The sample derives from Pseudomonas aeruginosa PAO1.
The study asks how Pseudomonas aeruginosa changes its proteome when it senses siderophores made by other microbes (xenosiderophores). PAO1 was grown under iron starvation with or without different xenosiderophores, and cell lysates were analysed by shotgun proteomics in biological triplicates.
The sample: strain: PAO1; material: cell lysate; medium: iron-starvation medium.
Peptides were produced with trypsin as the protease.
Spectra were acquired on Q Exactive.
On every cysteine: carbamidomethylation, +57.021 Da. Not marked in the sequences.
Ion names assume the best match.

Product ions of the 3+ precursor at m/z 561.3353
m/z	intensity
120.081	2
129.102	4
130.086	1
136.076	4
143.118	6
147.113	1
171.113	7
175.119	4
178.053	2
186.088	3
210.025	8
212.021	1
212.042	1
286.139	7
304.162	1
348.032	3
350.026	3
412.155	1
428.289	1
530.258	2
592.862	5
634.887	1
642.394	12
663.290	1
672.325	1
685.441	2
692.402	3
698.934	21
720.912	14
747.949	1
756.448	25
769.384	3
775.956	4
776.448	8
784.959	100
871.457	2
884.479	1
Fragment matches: 129.102 [y1-H2O] | 130.086 [y1-NH3] | 143.118 [a2] | 147.113 [y1] | 171.113 [b2] | 286.139 [b3] | 428.289 [y4] | 592.862 [y10++] | 642.394 [y11++] | 685.441 [y6] | 698.934 [y12++] | 756.448 [y13++] | 775.956 [y14-H2O++] | 776.448 [y14-NH3++] | 784.959 [y14++]
Peptide matches:
1) IGDLVTIRETRPLAK	0.99
Molecular formula: C74H132N22O22; Precursor mass error: -2.7 ppm; Intensity explained: 77%; Measured neutral mass: 1680.984 Da